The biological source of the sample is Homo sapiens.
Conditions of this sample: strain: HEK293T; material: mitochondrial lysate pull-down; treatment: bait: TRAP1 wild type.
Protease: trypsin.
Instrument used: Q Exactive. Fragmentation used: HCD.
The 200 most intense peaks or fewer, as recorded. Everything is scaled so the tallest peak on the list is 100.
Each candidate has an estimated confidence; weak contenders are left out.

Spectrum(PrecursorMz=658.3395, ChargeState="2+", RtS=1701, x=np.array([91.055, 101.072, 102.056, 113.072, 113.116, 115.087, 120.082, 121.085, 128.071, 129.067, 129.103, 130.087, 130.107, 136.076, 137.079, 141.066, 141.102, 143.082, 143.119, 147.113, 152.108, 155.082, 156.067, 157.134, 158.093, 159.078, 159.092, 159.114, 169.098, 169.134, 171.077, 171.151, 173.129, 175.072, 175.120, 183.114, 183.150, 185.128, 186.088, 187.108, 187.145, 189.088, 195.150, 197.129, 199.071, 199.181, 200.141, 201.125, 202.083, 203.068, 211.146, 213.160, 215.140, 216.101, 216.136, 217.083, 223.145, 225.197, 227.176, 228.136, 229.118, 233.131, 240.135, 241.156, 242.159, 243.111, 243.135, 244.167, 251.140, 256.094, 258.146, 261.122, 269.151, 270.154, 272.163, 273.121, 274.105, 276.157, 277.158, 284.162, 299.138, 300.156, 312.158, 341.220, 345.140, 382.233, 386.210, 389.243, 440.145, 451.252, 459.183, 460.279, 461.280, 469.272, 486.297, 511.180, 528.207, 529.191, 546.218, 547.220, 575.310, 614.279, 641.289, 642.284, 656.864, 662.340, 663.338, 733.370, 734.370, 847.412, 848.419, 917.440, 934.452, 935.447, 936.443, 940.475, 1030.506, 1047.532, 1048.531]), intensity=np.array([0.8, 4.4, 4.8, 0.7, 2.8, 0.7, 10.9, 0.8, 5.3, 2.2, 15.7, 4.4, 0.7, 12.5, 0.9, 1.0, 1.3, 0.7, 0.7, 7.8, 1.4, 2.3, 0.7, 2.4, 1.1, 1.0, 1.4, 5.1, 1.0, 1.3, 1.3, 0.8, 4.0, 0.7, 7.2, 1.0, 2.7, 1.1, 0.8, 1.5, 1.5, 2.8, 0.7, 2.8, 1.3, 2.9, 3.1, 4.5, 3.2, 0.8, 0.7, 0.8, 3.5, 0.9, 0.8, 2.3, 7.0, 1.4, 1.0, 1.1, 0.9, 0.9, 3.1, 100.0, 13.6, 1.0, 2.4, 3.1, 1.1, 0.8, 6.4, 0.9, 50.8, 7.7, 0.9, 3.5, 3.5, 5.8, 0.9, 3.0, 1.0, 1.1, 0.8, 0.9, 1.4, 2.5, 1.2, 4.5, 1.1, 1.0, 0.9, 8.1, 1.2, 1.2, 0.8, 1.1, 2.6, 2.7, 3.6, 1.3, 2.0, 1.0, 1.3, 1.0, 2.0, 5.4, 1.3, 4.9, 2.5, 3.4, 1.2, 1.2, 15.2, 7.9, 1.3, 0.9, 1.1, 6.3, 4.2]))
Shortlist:
#1 (+26)-ELISNASDALEK [85%]
Precursor mass error: -1.7 ppm
Intensity explained: 72%
From protein: Heat shock protein 75 kDa, mitochondrial (TRAP1, Q12931)
Position in protein: 115-126
Organism: Homo sapiens
Measured neutral mass: 1314.664 Da
Peak labels: 147.113 -> y1, 276.157 -> y2, 389.243 -> y3, 460.279 -> y4, 575.310 -> y5, 662.340 -> y6, 733.370 -> y7, 847.412 -> y8, 934.452 -> y9, 1047.532 -> y10, 156.067 -> b1, 269.151 -> b2, 382.233 -> b3, 469.272 -> b4, 129.103 -> y1-H2O, 130.087 -> y1-NH3, 258.146 -> y2-H2O, 917.440 -> y9-NH3, 1030.506 -> y10-NH3, 251.140 -> b2-H2O, 451.252 -> b4-H2O, 128.071 -> a1, 241.156 -> a2, 141.066 -> AS-H2O internal, 157.134 -> AL-CO internal, 158.093 -> NA-CO internal, 159.078 -> AS internal, 173.129 -> IS-CO internal, 175.072 -> SD-CO internal, 183.114 -> IS-H2O internal, 185.128 -> AL internal, 186.088 -> NA internal, 199.181 -> LI-CO internal, 201.125 -> IS internal, 202.083 -> SN internal, 203.068 -> SD internal, 215.140 -> LE-CO internal, 227.176 -> LI internal, 243.135 -> LE internal, 256.094 -> ASD-H2O internal, 273.121 -> SNA internal, 274.105 -> ASD internal, 300.156 -> DAL internal, 345.140 -> ASDA internal, 102.056 -> immonium E, 130.107 -> y1-H2O+i, 242.159 -> a2+i, 270.154 -> b2+i, 277.158 -> y2+i, 461.280 -> y4+i, 663.338 -> y6+i, 734.370 -> y7+i, 848.419 -> y8+i, 935.447 -> y9+i, 936.443 -> y9+2i, 1048.531 -> y10+i